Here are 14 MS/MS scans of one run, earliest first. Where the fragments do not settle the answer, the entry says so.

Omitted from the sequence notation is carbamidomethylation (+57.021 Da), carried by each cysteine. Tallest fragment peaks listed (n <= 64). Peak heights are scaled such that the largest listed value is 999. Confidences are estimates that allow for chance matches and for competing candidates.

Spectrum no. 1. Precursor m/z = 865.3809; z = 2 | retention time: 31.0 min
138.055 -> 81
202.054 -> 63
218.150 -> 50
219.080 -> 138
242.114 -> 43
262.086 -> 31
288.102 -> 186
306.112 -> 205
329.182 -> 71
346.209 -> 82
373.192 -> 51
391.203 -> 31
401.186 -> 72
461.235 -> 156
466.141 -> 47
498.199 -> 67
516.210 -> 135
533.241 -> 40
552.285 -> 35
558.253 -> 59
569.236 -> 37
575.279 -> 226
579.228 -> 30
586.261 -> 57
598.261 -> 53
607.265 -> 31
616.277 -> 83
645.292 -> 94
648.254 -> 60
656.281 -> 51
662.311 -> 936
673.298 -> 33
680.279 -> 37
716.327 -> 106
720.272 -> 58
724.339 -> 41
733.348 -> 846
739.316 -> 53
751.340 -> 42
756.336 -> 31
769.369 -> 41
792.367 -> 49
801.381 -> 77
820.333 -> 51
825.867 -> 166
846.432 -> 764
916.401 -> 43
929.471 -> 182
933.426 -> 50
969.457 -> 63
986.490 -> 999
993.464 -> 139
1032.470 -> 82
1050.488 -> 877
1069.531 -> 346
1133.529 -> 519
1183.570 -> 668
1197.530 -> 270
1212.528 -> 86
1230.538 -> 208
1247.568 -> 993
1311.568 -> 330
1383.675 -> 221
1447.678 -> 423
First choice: AM(+15.99)SLNM(+31.99)GMLASNDQAK
Probability: 65%
Also possible: AM(+15.99)SLNMGM(+31.99)LASNDQAK (prob. 20%)
The doubt is over which residue is modified.
Protein: Mitochondrial substrate carrier protein (CHLRE_16g672650v5, A0A2K3CVN0)
Protein positions: 153-168
Measured neutral mass: 1728.747 Da
Peak annotations for the leading candidate: 218.150: y2 | 219.080: b2 | 242.114: b3-CH4SO | 288.102: b3-H2O | 306.112: b3 | 329.182: y3-NH3 | 346.209: y3 | 373.192: internal-GMLA | 401.186: b4-H2O | 461.235: y4 | 466.141: internal-NM(+31.99)GM | 516.210: b5-NH3 | 533.241: b5 | 558.253: y5-NH3 | 575.279: y5 | 662.311: y6 | 716.327: y7-NH3 | 733.348: y7 | 820.333: b8-CH4SO | 846.432: y8 | 1197.530: y11 | 1311.568: y12

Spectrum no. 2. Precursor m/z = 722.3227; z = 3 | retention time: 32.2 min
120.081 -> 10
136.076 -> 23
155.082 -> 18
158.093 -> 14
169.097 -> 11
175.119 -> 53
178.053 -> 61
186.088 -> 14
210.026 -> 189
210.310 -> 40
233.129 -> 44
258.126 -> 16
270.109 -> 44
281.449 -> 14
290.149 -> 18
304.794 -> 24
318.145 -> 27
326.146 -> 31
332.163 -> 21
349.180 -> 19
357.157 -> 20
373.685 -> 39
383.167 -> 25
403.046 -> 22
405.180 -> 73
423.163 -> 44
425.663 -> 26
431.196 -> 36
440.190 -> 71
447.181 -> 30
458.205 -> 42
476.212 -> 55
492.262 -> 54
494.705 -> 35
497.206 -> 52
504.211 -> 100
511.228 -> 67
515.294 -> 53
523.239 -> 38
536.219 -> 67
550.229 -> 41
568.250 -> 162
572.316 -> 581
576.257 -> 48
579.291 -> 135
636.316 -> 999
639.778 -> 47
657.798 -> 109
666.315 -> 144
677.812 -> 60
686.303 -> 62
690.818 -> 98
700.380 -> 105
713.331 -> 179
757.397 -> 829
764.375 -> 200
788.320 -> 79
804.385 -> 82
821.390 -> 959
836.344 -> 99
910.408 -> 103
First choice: DGPYASNAGPGGGGNAGQGSAM(+15.99)VR selected as M+1
Probability: 90%
Also possible: none in contention
Mods: oxidation on M22
Molecular formula: C86H134N30O34S
Measured neutral mass: 2163.946 Da (M+1 peak)
Peak annotations: 136.076: imm. Y | 155.082: internal-GP | 158.093: y1-NH3 | 175.119: y1 | 186.088: internal-NA | 270.109: b3 | 290.149: y5++ | 318.145: internal-GPY | 326.146: internal-PGGGG | 332.163: internal-PYA | 373.685: y7-H2O++ | 405.180: internal-SAM(+15.99)V | 440.190: internal-PGGGGN | 476.212: a5 | 492.262: y4 | 504.211: b5 | 515.294: y5-CH4SO | 572.316: y6-CH4SO | 579.291: y5 | 636.316: y6 | 657.798: y15-NH3++ | 666.315: y15++ | 686.303: y16-NH3++ | 700.380: y7-CH4SO | 757.397: y8-CH4SO | 764.375: y7 | 821.390: y8

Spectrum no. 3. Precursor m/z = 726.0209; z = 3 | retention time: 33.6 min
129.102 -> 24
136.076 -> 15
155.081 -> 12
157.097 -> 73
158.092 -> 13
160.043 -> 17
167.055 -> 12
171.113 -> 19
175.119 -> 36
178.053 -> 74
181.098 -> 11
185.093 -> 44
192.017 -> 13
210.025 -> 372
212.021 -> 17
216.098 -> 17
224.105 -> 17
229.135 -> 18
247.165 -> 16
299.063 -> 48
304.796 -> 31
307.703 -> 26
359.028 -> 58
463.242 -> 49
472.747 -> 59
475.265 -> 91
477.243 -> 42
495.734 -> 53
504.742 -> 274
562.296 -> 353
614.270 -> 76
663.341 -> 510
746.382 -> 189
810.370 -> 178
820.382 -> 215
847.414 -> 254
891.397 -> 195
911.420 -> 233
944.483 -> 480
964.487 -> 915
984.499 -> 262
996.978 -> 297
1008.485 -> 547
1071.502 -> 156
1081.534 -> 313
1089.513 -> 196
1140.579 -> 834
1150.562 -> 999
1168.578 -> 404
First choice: PSPPRPAYSAGSPTM(+15.99)TSSAAAR
Probability: 90%
Also possible: none in contention
Mods: oxidation on M15
Molecular formula: C91H146N28O32S
Error: +1.4 ppm
Protein: Uncharacterized protein (CHLRE_07g324750v5, A0A2K3DJB0)
Protein positions: 175-196
Measured neutral mass: 2175.041 Da
Peak annotations: 136.076: imm. Y | 157.097: a2 | 158.092: y1-NH3 | 175.119: y1 | 185.093: b2 | 216.098: internal-SAG | 472.747: y10-CH4SO++ | 475.265: y5 | 477.243: b9++ | 495.734: y10-H2O++ | 504.742: y10++ | 562.296: y6 | 663.341: y7 | 746.382: y8-CH4SO | 810.370: y8 | 911.420: y9 | 944.483: y10-CH4SO | 1008.485: y10 | 1081.534: b11 | 1140.579: a12 | 1150.562: b12-H2O | 1168.578: b12

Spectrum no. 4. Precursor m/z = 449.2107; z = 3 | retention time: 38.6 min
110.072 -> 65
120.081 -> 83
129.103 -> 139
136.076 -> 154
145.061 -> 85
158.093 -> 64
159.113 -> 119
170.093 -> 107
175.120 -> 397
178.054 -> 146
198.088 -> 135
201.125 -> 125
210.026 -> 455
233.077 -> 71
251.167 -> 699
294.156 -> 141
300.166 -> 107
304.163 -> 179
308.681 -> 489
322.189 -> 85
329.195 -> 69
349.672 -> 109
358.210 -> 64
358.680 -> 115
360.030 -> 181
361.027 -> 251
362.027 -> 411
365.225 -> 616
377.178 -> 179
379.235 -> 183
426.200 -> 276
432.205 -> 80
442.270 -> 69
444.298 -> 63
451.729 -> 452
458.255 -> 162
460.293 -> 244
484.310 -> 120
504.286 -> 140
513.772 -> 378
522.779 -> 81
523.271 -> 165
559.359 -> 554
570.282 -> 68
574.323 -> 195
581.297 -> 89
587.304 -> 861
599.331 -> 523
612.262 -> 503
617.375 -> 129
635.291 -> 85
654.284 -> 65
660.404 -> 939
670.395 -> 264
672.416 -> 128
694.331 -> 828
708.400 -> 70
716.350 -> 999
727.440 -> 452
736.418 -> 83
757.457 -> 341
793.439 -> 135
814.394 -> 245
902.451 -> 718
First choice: DGN(+0.98)GVSVEHGAFR
Probability: 50%
Also possible: none in contention
Measured neutral mass: 1344.610 Da
Peak annotations: 110.072: imm. H | 120.081: imm. F | 145.061: a2 | 158.093: y1-NH3 | 175.120: y1 | 294.156: y5++ | 322.189: y2 | 349.672: y6-H2O++ | 358.680: y6++ | 451.729: y8++ | 570.282: y5-NH3 | 587.304: y5 | 612.262: b7-H2O | 716.350: y6 | 902.451: y8

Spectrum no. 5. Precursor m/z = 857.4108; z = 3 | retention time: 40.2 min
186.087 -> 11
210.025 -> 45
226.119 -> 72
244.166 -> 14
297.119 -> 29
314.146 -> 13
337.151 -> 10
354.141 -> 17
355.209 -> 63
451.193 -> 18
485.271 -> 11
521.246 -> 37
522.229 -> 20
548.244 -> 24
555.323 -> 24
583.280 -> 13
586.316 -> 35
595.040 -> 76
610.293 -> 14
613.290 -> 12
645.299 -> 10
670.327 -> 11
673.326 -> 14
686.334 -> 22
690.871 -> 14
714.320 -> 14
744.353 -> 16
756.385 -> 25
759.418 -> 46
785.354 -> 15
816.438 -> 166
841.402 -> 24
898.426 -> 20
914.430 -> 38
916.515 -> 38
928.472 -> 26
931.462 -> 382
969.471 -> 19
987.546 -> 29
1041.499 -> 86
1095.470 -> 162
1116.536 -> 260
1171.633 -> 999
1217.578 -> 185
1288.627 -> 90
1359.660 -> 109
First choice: QGQGPAGSDKADVAATGQN(+0.98)GGFTVHAK
Probability: 90%
Also possible: none in contention
Mods: deamidation on N19
Molecular formula: C107H168N34O40
Error: -2.0 ppm
Protein: Phospholipid/glycerol acyltransferase domain-containing protein (CHLRE_17g707300v5, A0A2K3CPD5)
Protein positions: 358-384
Measured neutral mass: 2569.211 Da
Peak annotations: 186.087: b2 | 226.119: internal-GPA | 297.119: b3-NH3 | 314.146: b3 | 354.141: b4-NH3 | 355.209: y3 | 451.193: b5-NH3 | 521.246: b6-H2O | 522.229: b6-NH3 | 548.244: b12-NH3++ | 555.323: y5 | 759.418: y7 | 816.438: y8 | 914.430: y9-NH3 | 931.462: y9 | 1041.499: y10-H2O | 1095.470: b12-NH3 | 1116.536: y11 | 1217.578: y12 | 1288.627: y13 | 1359.660: y14

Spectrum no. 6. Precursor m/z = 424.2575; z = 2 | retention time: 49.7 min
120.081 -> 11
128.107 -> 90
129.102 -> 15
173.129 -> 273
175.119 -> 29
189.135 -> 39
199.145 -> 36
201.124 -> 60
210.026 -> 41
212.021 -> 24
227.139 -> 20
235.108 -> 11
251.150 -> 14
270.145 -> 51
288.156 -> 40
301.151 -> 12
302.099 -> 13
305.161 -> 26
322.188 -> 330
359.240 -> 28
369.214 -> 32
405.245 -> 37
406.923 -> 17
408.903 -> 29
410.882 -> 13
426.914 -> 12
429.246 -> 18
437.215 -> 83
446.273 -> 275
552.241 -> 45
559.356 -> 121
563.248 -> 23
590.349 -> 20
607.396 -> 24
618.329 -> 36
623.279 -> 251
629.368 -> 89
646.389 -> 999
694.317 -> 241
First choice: LSSLLASR selected as M+1
Probability: 95%
Also possible: none in contention
Mods: none
Molecular formula: C36H67N11O12
Protein: Uncharacterized protein (CHLRE_10g462901v5, A0A2K3DC07)
Protein positions: 389-396
Measured neutral mass: 846.500 Da (M+1 peak)
Peak annotations: 173.129: a2 | 175.119: y1 | 201.124: b2 | 270.145: b3-H2O | 288.156: b3 | 429.246: y4-NH3 | 446.273: y4 | 559.356: y5 | 629.368: y6-NH3 | 646.389: y6

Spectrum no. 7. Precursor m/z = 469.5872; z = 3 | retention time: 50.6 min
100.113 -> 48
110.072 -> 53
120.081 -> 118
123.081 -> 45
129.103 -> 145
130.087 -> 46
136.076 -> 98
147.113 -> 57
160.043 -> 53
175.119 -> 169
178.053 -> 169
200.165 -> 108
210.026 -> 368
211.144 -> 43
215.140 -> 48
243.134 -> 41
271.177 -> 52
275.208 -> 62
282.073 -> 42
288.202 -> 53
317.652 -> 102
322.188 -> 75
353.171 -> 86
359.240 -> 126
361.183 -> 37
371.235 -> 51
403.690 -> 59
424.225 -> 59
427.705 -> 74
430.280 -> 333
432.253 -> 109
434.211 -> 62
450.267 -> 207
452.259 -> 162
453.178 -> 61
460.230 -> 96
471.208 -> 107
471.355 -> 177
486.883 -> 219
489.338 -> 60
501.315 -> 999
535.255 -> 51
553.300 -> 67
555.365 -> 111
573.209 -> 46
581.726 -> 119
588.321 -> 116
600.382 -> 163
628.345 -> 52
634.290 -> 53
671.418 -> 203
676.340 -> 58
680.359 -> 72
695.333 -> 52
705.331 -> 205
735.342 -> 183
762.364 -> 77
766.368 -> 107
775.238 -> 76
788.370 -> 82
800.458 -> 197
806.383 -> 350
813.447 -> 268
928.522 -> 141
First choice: TPAAHGAEAVAAAIR selected as M+1
Probability: 90%
Also possible: none in contention
Mods: none
Molecular formula: C60H100N20O19
Protein: Uncharacterized protein (CHLRE_03g205550v5, A0A2K3DZ30)
Protein positions: 382-396
Measured neutral mass: 1405.740 Da (M+1 peak)
Peak annotations: 110.072: imm. H | 175.119: y1 | 271.177: y2-NH3 | 288.202: y2 | 359.240: y3 | 403.690: b9++ | 430.280: y4 | 434.211: internal-PAAHG | 460.230: b5-H2O | 501.315: y5 | 535.255: b6 | 600.382: y6 | 671.418: y7 | 735.342: b8 | 788.370: b9-H2O | 800.458: y8 | 806.383: b9 | 928.522: y10

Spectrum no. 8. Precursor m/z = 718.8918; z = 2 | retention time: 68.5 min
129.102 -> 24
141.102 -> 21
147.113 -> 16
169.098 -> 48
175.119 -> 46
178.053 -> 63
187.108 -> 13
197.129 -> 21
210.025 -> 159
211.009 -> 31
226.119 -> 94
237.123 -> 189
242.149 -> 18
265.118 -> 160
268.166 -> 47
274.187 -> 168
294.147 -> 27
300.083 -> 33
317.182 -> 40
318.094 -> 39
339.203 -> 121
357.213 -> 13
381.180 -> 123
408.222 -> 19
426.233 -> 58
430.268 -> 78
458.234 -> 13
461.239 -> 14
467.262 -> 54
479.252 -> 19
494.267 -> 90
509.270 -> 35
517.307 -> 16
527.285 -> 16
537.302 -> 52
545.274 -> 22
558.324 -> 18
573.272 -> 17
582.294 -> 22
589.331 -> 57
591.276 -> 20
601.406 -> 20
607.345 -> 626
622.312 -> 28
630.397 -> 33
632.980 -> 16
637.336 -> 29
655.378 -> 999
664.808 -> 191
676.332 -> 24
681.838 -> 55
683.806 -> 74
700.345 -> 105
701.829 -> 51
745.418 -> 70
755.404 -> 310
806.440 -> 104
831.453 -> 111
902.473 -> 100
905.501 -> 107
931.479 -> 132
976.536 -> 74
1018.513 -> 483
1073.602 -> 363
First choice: TYVPAVAQP(+15.99)YIAK
Probability: 70%
Also possible: none in contention
Measured neutral mass: 1435.769 Da
Peak annotations: 129.102: y1-H2O | 147.113: y1 | 237.123: a2 | 242.149: internal-AVA | 265.118: b2 | 268.166: internal-VPA | 339.203: internal-PAVA | 461.239: b4 | 467.262: internal-PAVAQ | 537.302: y10++ | 607.345: y5 | 806.440: y7 | 905.501: y8 | 976.536: y9 | 1073.602: y10

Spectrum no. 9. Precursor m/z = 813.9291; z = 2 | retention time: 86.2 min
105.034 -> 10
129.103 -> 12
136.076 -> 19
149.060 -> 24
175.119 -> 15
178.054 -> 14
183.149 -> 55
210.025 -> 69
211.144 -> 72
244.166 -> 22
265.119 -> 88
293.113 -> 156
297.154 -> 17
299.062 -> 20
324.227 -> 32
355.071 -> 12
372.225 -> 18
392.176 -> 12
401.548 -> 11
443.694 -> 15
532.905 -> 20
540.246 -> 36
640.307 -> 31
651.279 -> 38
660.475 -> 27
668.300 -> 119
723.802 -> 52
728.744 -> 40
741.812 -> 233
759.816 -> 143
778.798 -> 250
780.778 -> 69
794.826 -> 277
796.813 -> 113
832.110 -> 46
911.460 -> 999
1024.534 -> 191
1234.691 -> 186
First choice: YEVPILPAQQDGAPK selected as M+1
Probability: 90%
Also possible: none in contention
Mods: none
Molecular formula: C74H116N18O23
Protein: Protein kinase domain-containing protein (CHLRE_10g436100v5, A0A2K3DA80)
Protein positions: 17-31
Measured neutral mass: 1625.844 Da (M+1 peak)
Peak annotations: 129.103: y1-H2O | 136.076: imm. Y | 183.149: internal-PI-CO | 211.144: internal-PI | 244.166: y2 | 265.119: a2 | 293.113: b2 | 297.154: internal-PAQ | 324.227: internal-PIL | 372.225: y4 | 911.460: y9 | 1024.534: y10 | 1234.691: y12

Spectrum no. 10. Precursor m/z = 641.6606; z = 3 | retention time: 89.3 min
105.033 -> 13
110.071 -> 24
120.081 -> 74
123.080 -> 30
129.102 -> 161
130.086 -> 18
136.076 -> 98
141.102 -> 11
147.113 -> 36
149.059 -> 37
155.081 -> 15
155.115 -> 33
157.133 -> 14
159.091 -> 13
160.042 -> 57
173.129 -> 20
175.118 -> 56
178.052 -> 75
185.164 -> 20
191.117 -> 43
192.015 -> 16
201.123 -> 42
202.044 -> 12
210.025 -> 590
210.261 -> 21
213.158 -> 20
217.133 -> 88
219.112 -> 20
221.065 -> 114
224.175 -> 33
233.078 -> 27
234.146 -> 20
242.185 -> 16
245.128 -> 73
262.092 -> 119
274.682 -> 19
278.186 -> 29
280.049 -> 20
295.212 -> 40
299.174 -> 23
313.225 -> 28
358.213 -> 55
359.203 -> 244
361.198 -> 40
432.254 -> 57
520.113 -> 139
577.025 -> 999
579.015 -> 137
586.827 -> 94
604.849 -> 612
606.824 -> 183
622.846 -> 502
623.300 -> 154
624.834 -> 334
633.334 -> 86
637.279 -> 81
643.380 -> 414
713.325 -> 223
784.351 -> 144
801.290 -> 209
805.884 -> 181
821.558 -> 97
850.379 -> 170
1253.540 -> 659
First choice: KLAPFLSQTSHNFW(+31.99)SK
Probability: 40%
Also possible: none in contention
Measured neutral mass: 1921.960 Da
Peak annotations: 110.071: imm. H | 120.081: imm. F | 129.102: y1-H2O | 130.086: y1-NH3 | 147.113: y1 | 159.091: imm. W | 224.175: b2-H2O | 234.146: y2 | 242.185: b2 | 295.212: b3-H2O | 313.225: b3 | 713.325: y5 | 805.884: y13++ | 850.379: y6 | 1253.540: y10

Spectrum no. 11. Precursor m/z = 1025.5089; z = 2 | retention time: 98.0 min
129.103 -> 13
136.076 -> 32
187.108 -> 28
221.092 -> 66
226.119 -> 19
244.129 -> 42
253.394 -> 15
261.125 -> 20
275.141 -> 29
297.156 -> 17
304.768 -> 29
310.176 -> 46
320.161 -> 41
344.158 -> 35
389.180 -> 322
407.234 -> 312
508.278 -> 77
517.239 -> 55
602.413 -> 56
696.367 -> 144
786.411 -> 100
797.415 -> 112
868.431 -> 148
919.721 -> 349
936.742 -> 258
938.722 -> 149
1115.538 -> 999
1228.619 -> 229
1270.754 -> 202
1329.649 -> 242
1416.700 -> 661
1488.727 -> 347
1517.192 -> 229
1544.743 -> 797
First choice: YGVSVGASTLGW(+3.99)ATSTTPYK
Probability: 90%
Also possible: none in contention
Mods: oxidation to kynurenine on W12
Molecular formula: C92H140N22O31
Error: -1.1 ppm
Protein: Uncharacterized protein (CHLRE_09g405500v5, A0A2K3DF70)
Protein positions: 207-226
Measured neutral mass: 2049.003 Da
Peak annotations: 129.103: y1-H2O | 136.076: imm. Y | 187.108: internal-VS | 221.092: b2 | 226.119: internal-GVS-H2O | 244.129: internal-GVS | 261.125: internal-PY | 310.176: y2 | 320.161: b3 | 389.180: b4-H2O | 407.234: y3 | 508.278: y4 | 696.367: y6 | 797.415: y7 | 868.431: y8 | 1115.538: y10 | 1228.619: y11 | 1329.649: y12 | 1416.700: y13 | 1544.743: y15

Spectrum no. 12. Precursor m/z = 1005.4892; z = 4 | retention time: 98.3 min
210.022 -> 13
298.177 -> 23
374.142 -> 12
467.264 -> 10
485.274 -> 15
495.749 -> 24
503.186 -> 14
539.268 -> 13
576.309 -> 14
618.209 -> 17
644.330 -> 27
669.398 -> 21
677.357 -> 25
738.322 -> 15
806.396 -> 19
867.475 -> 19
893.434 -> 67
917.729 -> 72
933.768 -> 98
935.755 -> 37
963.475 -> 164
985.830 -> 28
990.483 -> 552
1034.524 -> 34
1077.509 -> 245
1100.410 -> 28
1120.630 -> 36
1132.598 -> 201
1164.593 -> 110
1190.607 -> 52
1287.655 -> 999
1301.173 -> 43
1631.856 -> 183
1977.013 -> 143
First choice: SLVNALAPKPEPVEGEPEPM(+15.99)EEDGAGAPLSPSETSATAAR selected as M+1
Probability: 85%
Also possible: none in contention
Mods: oxidation on M20
Molecular formula: C170H273N45O65S
Protein: SAM domain-containing protein (CHLRE_10g419950v5, A0A2K3D937)
Protein positions: 67-106
Measured neutral mass: 4017.928 Da (M+1 peak)
Peak annotations: 298.177: internal-PLS | 467.264: b5-H2O | 485.274: b5 | 495.749: y10++ | 539.268: y11++ | 576.309: y6 | 618.209: internal-PM(+15.99)EED | 644.330: y13++ | 669.398: b7 | 677.357: y7 | 806.396: y8 | 893.434: y9 | 990.483: y10 | 1077.509: y11 | 1120.630: b11 | 1190.607: y12 | 1287.655: y13 | 1631.856: b16

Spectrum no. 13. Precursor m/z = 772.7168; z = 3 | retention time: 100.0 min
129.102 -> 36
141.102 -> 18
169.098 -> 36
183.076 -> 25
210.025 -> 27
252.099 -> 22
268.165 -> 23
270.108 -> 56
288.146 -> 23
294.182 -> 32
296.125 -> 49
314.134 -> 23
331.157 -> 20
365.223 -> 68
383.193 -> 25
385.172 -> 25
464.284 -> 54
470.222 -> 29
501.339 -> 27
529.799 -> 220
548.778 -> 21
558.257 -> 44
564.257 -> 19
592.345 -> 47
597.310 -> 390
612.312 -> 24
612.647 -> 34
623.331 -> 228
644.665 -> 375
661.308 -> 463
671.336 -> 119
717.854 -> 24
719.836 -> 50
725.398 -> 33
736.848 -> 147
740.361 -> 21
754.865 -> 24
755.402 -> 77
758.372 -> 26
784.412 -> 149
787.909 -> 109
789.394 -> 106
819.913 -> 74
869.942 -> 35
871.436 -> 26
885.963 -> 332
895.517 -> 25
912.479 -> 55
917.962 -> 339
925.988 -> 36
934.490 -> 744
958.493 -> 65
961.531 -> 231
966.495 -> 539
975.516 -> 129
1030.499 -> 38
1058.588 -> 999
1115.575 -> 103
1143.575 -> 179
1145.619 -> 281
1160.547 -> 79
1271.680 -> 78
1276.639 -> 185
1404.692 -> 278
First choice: DTPAPPVAVQYW(+31.99)GLKPGANM(+15.99)R
Probability: 35%
Also possible: none in contention
Measured neutral mass: 2315.129 Da
Peak annotations: 268.165: internal-PVA | 294.182: internal-PPV | 296.125: b3-H2O | 314.134: b3 | 331.157: y6++ | 385.172: b4 | 464.284: internal-PPVAV | 564.257: y5 | 592.345: internal-PPVAVQ | 597.310: y6-CH4SO | 661.308: y6 | 787.909: y14-CH4SO++ | 789.394: y7 | 819.913: y14++ | 885.963: y16-CH4SO++ | 895.517: y9-CH4SO | 917.962: y16++ | 934.490: y17-CH4SO++ | 958.493: b10-H2O | 966.495: y17++ | 1160.547: y10-NH3 | 1276.639: y11-CH4SO | 1404.692: y12-CH4SO

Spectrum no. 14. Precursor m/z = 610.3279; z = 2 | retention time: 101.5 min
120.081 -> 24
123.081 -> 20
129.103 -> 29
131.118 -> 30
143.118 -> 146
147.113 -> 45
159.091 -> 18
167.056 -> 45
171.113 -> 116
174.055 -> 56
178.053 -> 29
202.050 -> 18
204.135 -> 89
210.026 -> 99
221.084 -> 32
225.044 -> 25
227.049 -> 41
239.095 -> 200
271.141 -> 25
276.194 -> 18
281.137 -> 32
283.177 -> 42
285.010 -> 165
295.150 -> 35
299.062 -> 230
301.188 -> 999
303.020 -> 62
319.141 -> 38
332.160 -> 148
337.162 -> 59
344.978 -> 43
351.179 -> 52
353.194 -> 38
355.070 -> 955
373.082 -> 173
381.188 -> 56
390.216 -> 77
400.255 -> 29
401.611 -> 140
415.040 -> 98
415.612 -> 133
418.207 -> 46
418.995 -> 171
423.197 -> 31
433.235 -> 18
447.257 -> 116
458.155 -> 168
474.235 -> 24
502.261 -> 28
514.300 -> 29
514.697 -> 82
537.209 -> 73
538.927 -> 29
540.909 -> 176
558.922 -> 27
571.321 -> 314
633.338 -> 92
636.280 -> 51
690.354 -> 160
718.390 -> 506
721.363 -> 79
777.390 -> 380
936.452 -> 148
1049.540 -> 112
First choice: AVLW(+31.99)FGGGVPGK
Probability: 90%
Also possible: none in contention
Mods: dioxidation on W4
Molecular formula: C58H86N14O15
Error: +1.3 ppm
Protein: Betaine lipid synthase (BTA1, Q6DN05)
Protein positions: 482-493
Measured neutral mass: 1218.641 Da
Peak annotations: 120.081: imm. F | 129.103: y1-H2O | 143.118: a2 | 147.113: y1 | 159.091: imm. W | 171.113: b2 | 204.135: y2 | 271.141: internal-GGGV | 283.177: y3-H2O | 301.188: y3 | 319.141: internal-FGGG | 400.255: y4 | 514.300: y6 | 571.321: y7 | 718.390: y8 | 936.452: y9 | 1049.540: y10

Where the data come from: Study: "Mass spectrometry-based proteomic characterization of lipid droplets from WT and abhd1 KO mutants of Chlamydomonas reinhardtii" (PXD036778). The sample under study is from Chlamydomonas reinhardtii. The peptides result from digestion with trypsin. Instrument = Q Exactive HF.